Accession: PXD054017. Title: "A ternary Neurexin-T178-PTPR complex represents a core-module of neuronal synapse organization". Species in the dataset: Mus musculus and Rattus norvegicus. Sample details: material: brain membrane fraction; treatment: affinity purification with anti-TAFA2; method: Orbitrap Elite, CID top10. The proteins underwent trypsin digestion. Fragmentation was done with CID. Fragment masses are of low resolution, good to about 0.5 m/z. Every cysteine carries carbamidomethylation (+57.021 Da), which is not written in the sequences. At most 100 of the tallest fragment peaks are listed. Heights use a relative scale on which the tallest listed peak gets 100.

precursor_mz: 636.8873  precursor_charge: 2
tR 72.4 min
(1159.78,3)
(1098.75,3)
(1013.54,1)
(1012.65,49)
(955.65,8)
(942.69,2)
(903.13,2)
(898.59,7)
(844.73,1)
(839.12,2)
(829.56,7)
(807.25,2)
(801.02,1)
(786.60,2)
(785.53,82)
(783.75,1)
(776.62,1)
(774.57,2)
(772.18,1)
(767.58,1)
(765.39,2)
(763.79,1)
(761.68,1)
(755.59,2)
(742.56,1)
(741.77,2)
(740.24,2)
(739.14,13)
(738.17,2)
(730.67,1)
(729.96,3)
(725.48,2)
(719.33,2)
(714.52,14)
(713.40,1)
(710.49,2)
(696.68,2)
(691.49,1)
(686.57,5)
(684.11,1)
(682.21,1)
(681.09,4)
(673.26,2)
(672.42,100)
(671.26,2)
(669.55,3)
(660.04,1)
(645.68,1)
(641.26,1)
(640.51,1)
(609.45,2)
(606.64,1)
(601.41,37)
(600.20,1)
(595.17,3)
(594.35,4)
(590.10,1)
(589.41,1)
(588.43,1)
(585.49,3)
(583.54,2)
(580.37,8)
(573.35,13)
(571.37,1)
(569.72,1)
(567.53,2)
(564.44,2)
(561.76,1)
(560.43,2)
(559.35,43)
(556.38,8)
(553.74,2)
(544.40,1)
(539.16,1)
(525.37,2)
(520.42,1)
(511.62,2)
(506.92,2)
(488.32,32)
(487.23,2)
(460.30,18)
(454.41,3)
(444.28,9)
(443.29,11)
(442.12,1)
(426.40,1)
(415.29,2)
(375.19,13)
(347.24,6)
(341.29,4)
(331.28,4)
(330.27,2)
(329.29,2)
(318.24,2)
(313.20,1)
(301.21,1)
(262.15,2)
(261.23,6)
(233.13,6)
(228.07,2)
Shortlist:
  IFGGLILDIK(fo)R | tentative
  LFGGLILDIK(fo)R | tentative
The sequence fits with Ile and with Leu.
Peak assignments, taking the likeliest candidate:
ion	m/z
a2	233.13
b2	261.23
b3	318.24
y2	331.28
a4	347.24
b4	375.19
a5	460.30
b5	488.32
y4	559.35
y4 isotope	560.43
a6	573.35
y10^2	580.37
b6	601.41
y5	672.42
y5 isotope	673.26
a7	686.57
b7	714.52
y6	785.53
y6 isotope	786.60
b8	829.56
y7	898.59
b9	942.69
y8	955.65
y9	1012.65
y9 isotope	1013.54
b10	1098.75
y10	1159.78